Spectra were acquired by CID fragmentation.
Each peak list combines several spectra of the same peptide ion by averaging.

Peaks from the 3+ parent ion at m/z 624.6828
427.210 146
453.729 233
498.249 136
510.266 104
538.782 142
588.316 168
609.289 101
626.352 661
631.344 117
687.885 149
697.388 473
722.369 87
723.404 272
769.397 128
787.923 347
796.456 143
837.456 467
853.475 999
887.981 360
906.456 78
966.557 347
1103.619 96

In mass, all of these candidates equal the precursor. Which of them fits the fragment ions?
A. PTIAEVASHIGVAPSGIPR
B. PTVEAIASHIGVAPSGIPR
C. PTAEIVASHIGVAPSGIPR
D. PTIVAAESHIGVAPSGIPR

The peptide is PTVEAIASHIGVAPSGIPR (B).

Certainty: 0.99
Explained peaks: b4 = 427.210, b9²⁺ = 453.729, b5 = 498.249, b11²⁺ = 538.782, b12²⁺ = 588.316, y6 = 626.352, y13²⁺ = 631.344, y14²⁺ = 687.885, y7 = 697.388, y15²⁺ = 723.404, b8 = 769.397, y16²⁺ = 787.923, y8 = 796.456, y17²⁺ = 837.456, y9 = 853.475, y18²⁺ = 887.981, b9 = 906.456, y10 = 966.557, y11 = 1103.619